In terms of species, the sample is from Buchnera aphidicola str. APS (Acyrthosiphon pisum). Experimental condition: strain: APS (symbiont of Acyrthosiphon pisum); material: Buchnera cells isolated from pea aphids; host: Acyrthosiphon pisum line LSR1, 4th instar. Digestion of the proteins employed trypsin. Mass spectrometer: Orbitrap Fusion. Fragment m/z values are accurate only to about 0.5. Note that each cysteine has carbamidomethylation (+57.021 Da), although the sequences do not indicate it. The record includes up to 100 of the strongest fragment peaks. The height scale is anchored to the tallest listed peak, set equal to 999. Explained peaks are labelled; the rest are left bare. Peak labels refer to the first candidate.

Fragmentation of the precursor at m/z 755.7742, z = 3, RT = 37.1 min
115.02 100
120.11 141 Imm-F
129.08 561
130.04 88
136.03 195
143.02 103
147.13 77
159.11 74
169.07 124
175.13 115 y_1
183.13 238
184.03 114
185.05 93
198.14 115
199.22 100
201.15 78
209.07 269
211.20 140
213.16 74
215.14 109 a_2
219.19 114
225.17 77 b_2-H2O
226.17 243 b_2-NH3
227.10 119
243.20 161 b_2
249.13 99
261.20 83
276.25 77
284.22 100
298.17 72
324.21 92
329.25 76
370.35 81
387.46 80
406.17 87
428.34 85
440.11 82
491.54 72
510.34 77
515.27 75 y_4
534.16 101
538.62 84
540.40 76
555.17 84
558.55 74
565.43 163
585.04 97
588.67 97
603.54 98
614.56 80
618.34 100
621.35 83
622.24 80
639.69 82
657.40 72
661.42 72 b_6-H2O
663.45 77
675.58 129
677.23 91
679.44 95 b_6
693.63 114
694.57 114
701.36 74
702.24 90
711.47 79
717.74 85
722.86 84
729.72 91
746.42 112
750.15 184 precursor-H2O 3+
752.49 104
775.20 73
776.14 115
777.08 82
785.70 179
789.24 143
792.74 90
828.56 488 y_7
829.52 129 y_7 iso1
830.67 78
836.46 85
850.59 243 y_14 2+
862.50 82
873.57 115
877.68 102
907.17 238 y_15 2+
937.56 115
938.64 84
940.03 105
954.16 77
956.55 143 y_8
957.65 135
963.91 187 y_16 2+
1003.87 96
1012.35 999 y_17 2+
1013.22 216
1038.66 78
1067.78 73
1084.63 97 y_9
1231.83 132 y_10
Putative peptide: NKPILLQQVFQKPESIINR
Reliability: very high
Mods: none; Monoisotopic mass: 2264.3005 Da; Error: +0.1 ppm; Bonds covered: 11 of 18; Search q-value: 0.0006; Source protein: Translation initiation factor IF-2 (infB, P57458); Residues: 264-282; Order not shown by the fragments: N1-K2, Q7-V9, P13-S15, I16-N18